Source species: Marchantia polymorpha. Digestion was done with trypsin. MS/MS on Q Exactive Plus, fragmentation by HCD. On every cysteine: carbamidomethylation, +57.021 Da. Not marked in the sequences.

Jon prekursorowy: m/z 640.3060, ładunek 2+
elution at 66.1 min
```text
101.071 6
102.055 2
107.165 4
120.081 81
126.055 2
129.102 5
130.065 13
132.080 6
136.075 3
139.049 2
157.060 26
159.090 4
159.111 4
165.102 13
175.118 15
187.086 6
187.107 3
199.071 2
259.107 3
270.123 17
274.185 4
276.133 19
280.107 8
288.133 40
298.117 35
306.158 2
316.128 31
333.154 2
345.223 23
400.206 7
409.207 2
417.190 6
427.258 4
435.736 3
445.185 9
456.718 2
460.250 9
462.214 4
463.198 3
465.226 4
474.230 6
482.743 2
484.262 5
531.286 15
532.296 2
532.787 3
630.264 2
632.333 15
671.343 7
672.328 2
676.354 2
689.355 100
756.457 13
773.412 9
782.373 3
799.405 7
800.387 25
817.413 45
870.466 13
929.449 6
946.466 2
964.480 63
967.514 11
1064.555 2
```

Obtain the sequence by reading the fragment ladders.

Precursor at m/z 640.3060 and 2+, hence neutral mass 1278.597 Da.

y ions: C-terminus first, starting mass water plus a proton (19.018):
y1 175.118: +156.100 = R
y2 274.185: +99.067 = V
y3 345.223: +71.038 = A
y4 460.250: +115.027 = D
y5 531.286: +71.036 = A
y6 632.333: +101.047 = T
y7 689.355: +57.022 = G
y8 817.413: +128.058 = Q
y9 964.480: +147.067 = F
Delta mass, final y ion to intact peptide (MH+): 315.12 = a gap, perhaps E + W

The b ladder begins at 1.007 (a proton) and is read from the N-terminus:
b2 316.128: +315.121 = a gap, perhaps E + W
b3 463.198: +147.070 = F

Partial sequence: (315.121 Da)FQGTADAVR.

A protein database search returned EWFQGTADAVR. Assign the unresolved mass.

EW accounts for the 315.121 gap (calc. 315.122).
Peptide mass: 1278.599 Da (calculated).

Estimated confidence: very strong
Peaks accounted for:
- immonium Q, 101.07
- a(1), 102.06
- immonium F, 120.08
- immonium W, 159.09
- y(1), 175.12
- y(2), 274.19
- internal FQ, 276.13
- a(2), 288.13
- b(2)-H2O, 298.12
- b(2), 316.13
- internal FQG, 333.15
- y(3), 345.22
- y(8)-H2O 2+, 400.21
- y(8) 2+, 409.21
- b(3)-H2O, 445.19
- y(4), 460.25
- internal WFQ, 462.21
- b(3), 463.20
- y(9)-NH3 2+, 474.23
- y(9) 2+, 482.74
- y(5), 531.29
- b(5)-H2O, 630.26
- y(6), 632.33
- y(7)-H2O, 671.34
- y(7)-NH3, 672.33
- y(7), 689.36
- y(8)-H2O, 799.41
- y(8)-NH3, 800.39
- y(8), 817.41
- y(9)-H2O, 946.47
- y(9), 964.48